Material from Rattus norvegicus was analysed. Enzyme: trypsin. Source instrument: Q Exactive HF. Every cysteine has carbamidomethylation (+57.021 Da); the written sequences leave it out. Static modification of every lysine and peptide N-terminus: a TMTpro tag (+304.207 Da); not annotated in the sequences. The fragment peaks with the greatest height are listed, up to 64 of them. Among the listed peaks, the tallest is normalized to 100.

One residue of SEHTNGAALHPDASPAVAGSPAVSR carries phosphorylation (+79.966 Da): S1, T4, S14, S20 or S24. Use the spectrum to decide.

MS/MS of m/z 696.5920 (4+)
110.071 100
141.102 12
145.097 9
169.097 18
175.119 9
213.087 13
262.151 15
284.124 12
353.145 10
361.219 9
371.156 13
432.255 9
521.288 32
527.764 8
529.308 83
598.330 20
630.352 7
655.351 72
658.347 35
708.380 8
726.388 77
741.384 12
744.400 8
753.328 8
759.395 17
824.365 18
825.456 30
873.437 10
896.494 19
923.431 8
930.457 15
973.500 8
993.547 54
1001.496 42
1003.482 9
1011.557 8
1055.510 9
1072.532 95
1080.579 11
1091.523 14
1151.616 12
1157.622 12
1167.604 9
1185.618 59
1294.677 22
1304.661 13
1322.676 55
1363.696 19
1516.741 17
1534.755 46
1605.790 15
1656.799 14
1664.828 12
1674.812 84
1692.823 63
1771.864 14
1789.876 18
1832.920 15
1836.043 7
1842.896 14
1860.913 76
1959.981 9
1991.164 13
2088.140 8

Site = S20; peptide = SEHTNGAALHPDASPAVAGS[Phospho]PAVSR. S20 accounts for y2+ at 262.151, y3+ at 361.219 and y5+ at 529.308, which S24 cannot do. The evidence from y8+ at 824.365, b14+ at 1692.823 and b16+ at 1860.913 fits S20 and not S14. The ions b8+ at 1072.532, b14+ at 1692.823 and b16+ at 1860.913 fit S20 and not T4.

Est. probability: 99%
Annotated peaks:
- y1+, 175.119
- y2+, 262.151
- y3+, 361.219
- y4+, 432.255
- y5+, 529.308
- y7+, 753.328
- y8+, 824.365
- y9+, 923.431
- y11+, 1091.523
- b2+, 521.288
- b3+, 658.347
- b4+, 759.395
- b5+, 873.437
- b6+, 930.457
- b7+, 1001.496
- b8+, 1072.532
- b9+, 1185.618
- b10+, 1322.676
- b12+, 1534.755
- b13+, 1605.790
- b14+, 1692.823
- b15+, 1789.876
- b16+, 1860.913
- b17+, 1959.981
- y6-H3PO4+, 598.330
- y7-H3PO4+, 655.351
- y8-H3PO4+, 726.388
- y9-H3PO4+, 825.456
- y10-H3PO4+, 896.494
- y11-H3PO4+, 993.547
- y12-H3PO4+, 1080.579
- y13-H3PO4+, 1151.616
- y15-H3PO4+, 1363.696
- b4-H2O+, 741.384
- b8-NH3+, 1055.510
- b8-H2O++, 527.764
- b9-H2O+, 1167.604
- b10-H2O+, 1304.661
- b12-H2O+, 1516.741
- b14-H2O+, 1674.812
- b15-H2O+, 1771.864
- b16-H2O+, 1842.896
- a3+, 630.352
- a7+, 973.500
- a9+, 1157.622
- a10+, 1294.677
- a14+, 1664.828
- a16+, 1832.920
- internal PA-CO, 141.102
- internal PA, 169.097
- internal PD, 213.087
- internal PDA, 284.124
- internal PDAS, 371.156
- imm H, 110.071